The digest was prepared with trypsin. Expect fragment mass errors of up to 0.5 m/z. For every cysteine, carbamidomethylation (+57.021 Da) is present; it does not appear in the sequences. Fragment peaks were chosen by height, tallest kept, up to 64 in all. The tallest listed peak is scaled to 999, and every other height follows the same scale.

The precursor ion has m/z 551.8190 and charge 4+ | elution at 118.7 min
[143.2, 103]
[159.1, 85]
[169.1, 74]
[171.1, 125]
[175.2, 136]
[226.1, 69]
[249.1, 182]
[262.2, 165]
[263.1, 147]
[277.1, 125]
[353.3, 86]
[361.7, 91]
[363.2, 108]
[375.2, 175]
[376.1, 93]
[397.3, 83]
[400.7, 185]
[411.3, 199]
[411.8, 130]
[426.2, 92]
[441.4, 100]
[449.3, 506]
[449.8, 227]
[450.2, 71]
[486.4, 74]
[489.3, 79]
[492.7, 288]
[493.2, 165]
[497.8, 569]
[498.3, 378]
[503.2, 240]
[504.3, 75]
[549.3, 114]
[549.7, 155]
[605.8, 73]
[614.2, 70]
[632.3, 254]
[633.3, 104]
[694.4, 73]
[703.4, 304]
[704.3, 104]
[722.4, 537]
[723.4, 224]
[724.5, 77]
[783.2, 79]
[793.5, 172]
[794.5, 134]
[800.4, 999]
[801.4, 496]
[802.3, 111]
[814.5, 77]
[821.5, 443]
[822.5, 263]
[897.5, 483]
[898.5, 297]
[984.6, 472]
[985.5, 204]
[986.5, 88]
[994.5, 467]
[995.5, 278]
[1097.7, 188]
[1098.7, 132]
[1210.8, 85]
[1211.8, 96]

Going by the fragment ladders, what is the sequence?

With m/z 551.8190 and charge 4+, the precursor has a neutral mass of 2203.247 Da.

y series, read from the C-terminus, beginning at water plus a proton (19.018):
y1 175.2: +156.2 = R
y2 262.2: +87.0 = S
y3 375.2: +113.0 = L/I
y4 503.2: +128.0 = K/Q
y5 632.3: +129.1 = E
y6 703.4: +71.1 = A
y7 800.4: +97.0 = P
y8 897.5: +97.1 = P
y9 994.5: +97.0 = P
Difference between MH+ and the last y ion: 1209.8 = an unassigned stretch

For the b series, read from the N-terminus and start from a proton (1.007):
b2 171.1: +170.1 = a gap consistent with A + V, or G + L/I
b4 426.2: +255.1 = a gap consistent with R + V
b(n) 722.4: +296.2 = an unassigned stretch
b(n) 821.5: +99.1 = V
b(n) 984.6: +163.1 = Y
b(n) 1097.7: +113.1 = L/I
b(n) 1210.8: +113.1 = L/I

From these steps alone: [170.1 Da][255.1 Da][296.2 Da]VYLLPPPAE(K/Q)LSR. Mass does not tell L from I, so L stands for either.

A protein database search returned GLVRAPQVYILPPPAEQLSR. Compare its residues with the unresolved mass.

170.1 = GL (calculated 170.106)
255.1 = VR (calculated 255.170)
296.2 = APQ (calculated 296.148)
The whole peptide comes to 2203.248 Da, against 2203.247 measured.

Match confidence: 99%
Assigned peaks:
- y1, 175.2
- y2, 262.2
- y3, 375.2
- y4, 503.2
- y5, 632.3
- y6, 703.4
- y7, 800.4
- y7 2+, 400.7
- y8, 897.5
- y8 2+, 449.3
- y9, 994.5
- y9 2+, 497.8
- b2, 171.1
- b4, 426.2
- b5 2+, 249.1
- b7, 722.4
- b7 2+, 361.7
- b8, 821.5
- b8 2+, 411.3
- b9, 984.6
- b9 2+, 492.7
- b10, 1097.7
- b10 2+, 549.7
- b11, 1210.8
- b11 2+, 605.8
- y4-NH3, 486.4
- y5-H2O, 614.2
- a2, 143.2
- a8, 793.5
- y4 isotope, 504.3
- y5 isotope, 633.3
- y6 isotope, 704.3
- b7 isotope, 723.4
- y7 isotope, 801.4
- b8 isotope, 822.5
- y8 isotope, 898.5
- b9 isotope, 985.5
- y9 isotope, 995.5
- b10 isotope, 1098.7